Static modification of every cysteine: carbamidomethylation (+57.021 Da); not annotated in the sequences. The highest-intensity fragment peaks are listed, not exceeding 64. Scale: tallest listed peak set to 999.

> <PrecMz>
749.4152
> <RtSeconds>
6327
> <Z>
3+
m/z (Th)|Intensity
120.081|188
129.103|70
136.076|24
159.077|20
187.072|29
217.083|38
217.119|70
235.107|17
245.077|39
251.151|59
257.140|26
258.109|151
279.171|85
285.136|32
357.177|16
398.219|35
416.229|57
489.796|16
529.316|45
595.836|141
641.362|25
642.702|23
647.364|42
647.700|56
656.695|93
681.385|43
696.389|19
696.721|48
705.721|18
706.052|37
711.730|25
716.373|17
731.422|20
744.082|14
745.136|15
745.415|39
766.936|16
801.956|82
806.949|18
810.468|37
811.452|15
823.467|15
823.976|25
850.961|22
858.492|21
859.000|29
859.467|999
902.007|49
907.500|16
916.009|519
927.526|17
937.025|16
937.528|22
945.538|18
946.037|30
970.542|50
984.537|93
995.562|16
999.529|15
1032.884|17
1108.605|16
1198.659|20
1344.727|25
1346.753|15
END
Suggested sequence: DAAVPVLRRPDVAEIDLHFL
Conf.: 99%
Calculated monoisotopic mass: 2245.2219 Da; Precursor error: +0.8 ppm; Protein's organism: Trichoplusia ni; Measured neutral mass: 2245.224 Da
Matched peaks:
ion	m/z
y2	279.17
y3	416.23
y4	529.32
y16++	945.54
b2	187.07
b3	258.11
b4	357.18
b9++	489.80
b11++	595.84
b14++	745.42
b15++	801.96
b16++	859.47
b17++	916.01
b18++	984.54
y3-H2O	398.22
y16-NH3++	937.03
b16-NH3++	850.96
b17-NH3++	907.50
a2	159.08
int. LH	251.15
int. HF-CO	257.14
int. HF	285.14
imm(F)	120.08
y16-NH3++ isotope	937.53
y16++ isotope	946.04

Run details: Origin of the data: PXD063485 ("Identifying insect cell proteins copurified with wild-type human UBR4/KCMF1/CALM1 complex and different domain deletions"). Source organism: Trichoplusia ni. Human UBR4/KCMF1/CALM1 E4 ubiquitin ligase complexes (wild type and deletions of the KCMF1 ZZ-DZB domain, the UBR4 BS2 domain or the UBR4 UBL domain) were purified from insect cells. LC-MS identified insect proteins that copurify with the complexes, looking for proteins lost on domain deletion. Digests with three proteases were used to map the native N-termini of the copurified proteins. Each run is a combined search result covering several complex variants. Conditions of this sample: strain: High Five cells; material: purified recombinant human UBR4/KCMF1/CALM1 complex with copurified insect proteins; extract: HisTrap affinity and size-exclusion purification. The digestion used Asp-N. MS instrument: Orbitrap Exploris 480 | fragmentation: HCD.